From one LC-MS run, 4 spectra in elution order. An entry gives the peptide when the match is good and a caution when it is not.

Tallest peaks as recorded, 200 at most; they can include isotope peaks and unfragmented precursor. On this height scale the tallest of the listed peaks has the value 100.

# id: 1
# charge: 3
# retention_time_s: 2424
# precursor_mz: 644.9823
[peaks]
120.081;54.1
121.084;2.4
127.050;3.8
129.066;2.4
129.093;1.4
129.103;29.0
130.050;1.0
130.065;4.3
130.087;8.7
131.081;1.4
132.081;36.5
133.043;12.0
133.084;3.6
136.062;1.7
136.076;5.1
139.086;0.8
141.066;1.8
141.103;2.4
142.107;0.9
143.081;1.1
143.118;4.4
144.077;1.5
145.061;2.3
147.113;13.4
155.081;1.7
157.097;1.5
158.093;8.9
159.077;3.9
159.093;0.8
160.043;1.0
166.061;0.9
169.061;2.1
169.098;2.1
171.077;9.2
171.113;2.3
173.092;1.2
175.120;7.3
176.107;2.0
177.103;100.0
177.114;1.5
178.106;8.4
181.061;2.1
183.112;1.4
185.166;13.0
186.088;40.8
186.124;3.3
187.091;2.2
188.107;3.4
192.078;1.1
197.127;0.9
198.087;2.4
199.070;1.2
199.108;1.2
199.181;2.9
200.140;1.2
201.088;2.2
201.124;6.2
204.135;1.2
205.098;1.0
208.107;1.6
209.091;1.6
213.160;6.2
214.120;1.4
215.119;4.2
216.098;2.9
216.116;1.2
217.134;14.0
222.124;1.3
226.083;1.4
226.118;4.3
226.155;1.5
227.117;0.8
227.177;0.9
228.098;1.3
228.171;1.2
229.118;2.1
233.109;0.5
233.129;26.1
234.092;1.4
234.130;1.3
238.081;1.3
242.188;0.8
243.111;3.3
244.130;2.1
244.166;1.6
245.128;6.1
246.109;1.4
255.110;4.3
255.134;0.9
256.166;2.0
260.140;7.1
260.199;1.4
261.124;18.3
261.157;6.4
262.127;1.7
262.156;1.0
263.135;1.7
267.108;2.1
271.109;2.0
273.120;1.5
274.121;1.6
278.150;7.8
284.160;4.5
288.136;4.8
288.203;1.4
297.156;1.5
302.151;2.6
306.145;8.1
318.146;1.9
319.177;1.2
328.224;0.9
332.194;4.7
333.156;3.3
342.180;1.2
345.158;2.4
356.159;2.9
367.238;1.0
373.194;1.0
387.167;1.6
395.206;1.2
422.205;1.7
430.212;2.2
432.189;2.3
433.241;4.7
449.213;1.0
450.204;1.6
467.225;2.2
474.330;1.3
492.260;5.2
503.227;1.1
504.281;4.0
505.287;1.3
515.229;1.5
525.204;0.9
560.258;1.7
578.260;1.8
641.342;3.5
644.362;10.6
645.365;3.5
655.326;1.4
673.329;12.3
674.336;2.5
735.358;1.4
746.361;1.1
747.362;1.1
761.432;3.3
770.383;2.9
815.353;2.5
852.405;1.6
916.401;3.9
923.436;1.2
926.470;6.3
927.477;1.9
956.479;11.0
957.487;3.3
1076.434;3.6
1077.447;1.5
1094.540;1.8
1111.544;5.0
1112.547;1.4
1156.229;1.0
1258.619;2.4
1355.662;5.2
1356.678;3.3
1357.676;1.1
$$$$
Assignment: [Carbamidomethyl]-FTGSQPFGQGVEHATANK
Confidence in the match: 0.75
Fragment annotation:
177.103	a1
120.081	immonium F
129.103	y1-H2O
147.113	y1
130.087	y1-NH3
178.106	a1 13C
306.145	b2
278.150	a2
261.157	y2
926.470	y9
1355.662	y13
1111.544	y11
288.136	b2-H2O
332.194	y3
433.241	y4
255.110	int GSQ-H2O
504.281	y5
641.342	y6
243.111	int GQG
333.156	int FGQ
770.383	y7
302.151	int PFG
1258.619	y12
345.158	b3-H2O
121.084	immonium F 13C
432.189	b4-H2O
430.212	int QPFG
244.130	y2-NH3
927.477	y9 13C
1094.540	y11-NH3
578.260	b5
422.205	a4
450.204	b4
273.120	int GSQ
1112.547	y11 13C
131.081	y2++
246.109	int TGS
505.287	y5 13C
228.098	int TGS-H2O
342.180	int GQGV
205.098	b1

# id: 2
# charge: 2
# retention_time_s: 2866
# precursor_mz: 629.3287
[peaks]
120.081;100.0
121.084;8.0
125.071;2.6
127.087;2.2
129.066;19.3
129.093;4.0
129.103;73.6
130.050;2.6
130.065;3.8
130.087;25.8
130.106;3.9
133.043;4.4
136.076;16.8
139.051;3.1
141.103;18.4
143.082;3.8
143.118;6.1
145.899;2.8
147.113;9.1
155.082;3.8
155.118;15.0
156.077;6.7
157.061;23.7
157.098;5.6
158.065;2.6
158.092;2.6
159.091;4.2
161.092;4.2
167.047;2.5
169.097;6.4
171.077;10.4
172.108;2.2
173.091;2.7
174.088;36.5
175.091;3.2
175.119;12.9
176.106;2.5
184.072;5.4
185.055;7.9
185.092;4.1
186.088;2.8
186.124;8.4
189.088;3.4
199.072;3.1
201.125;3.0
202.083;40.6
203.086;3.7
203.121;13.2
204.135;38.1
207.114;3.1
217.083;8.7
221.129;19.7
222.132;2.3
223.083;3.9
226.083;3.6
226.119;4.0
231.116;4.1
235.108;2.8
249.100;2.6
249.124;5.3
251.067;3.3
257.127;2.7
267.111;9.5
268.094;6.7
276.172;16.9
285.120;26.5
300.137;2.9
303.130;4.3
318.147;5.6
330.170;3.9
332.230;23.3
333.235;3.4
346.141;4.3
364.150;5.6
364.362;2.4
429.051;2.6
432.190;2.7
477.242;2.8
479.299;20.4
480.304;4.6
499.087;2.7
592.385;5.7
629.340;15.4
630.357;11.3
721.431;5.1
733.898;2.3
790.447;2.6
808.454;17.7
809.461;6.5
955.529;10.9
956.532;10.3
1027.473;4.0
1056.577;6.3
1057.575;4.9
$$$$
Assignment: NSTFSEIFK[Carbamidomethyl]K
Confidence in the match: 0.75
Fragment annotation:
120.081	immonium F
129.103	y1-H2O
202.083	b2
174.088	a2
285.120	b3-H2O
130.087	y1-NH3
332.230	y2
479.299	y3
221.129	int TF-CO
808.454	y6
955.529	y7
171.077	int ST-H2O
956.532	y7 13C
147.113	y1
217.083	int SE
121.084	immonium F 13C
185.055	b2-NH3
809.461	y6 13C
1056.577	y8
592.385	y4
364.150	int FSE
184.072	b2-H2O
249.124	int TF
721.431	y5
1057.575	y8 13C
480.304	y3 13C
303.130	b3
346.141	int FSE-H2O
161.092	int ST-CO
231.116	int TF-H2O
203.086	b2 13C
189.088	int ST
333.235	y2 13C
175.091	a2 13C
199.072	int SE-H2O
207.114	int FS-CO
235.108	int FS
432.190	b4-H2O
790.447	y6-H2O
222.132	int TF-CO 13C

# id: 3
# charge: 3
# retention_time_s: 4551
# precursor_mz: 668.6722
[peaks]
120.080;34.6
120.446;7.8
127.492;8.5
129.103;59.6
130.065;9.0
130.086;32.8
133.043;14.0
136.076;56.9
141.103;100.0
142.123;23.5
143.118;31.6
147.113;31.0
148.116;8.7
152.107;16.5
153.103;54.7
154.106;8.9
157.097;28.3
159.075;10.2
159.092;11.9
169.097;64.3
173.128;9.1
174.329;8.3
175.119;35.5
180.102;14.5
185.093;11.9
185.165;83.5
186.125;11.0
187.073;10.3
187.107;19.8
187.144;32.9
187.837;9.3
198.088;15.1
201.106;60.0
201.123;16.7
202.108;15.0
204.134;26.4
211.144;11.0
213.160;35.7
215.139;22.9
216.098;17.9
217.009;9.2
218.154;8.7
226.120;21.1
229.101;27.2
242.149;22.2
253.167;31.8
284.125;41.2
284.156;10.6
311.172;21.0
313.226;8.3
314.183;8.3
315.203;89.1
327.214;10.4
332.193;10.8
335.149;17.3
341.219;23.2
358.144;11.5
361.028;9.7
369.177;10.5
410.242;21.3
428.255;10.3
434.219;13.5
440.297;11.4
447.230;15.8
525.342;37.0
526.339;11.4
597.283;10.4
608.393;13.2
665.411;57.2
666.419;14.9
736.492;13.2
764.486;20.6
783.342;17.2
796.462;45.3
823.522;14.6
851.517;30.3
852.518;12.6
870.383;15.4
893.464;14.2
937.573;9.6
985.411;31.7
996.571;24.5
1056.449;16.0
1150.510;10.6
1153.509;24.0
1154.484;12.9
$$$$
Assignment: [Carbamidomethyl]-LRLPQVSPADSGEYVC[Carbamidomethyl]R
Confidence in the match: 0.70
Fragment annotation:
665.411	b5
136.076	immonium Y
284.125	int PAD
175.119	y1
985.411	y8
143.118	a1
851.517	b7
1153.509	y10
764.486	b6
335.149	y2
783.342	y6
1056.449	y9
870.383	y7
666.419	b5 13C
823.522	a7
133.043	immonium C(cam)
434.219	y3
852.518	b7 13C
440.297	b3
327.214	b2
597.283	y4

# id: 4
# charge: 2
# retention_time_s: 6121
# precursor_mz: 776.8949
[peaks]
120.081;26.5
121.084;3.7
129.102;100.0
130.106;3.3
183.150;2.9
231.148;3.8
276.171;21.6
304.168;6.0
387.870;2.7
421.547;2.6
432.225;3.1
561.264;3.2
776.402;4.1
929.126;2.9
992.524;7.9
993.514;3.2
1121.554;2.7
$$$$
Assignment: [Carbamidomethyl]-VFQEPLFYEAPR
Confidence in the match: 0.40
Fragment annotation:
129.102	a1
120.081	immonium F
276.171	a2
992.524	y8
304.168	b2
121.084	immonium F 13C
130.106	a1 13C
561.264	b4
432.225	b3
1121.554	y9

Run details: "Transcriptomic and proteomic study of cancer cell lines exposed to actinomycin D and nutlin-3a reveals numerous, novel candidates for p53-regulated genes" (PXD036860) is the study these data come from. The sample analysed here came from Homo sapiens. Cell lysates (NP-40 buffer) or concentrated serum-free medium; TCA/acetone precipitation, RapiGest, reduction/alkylation, Trypsin/LysC digestion, C18 StageTip cleanup; label-free nano-LC-MS/MS on Q Exactive. The sample: strain: A549; time: 48 h; medium: DMEM + 10% FBS 24 h, then serum-free DMEM 24 h. For digestion, trypsin was used. MS/MS on Q Exactive, fragmentation by HCD.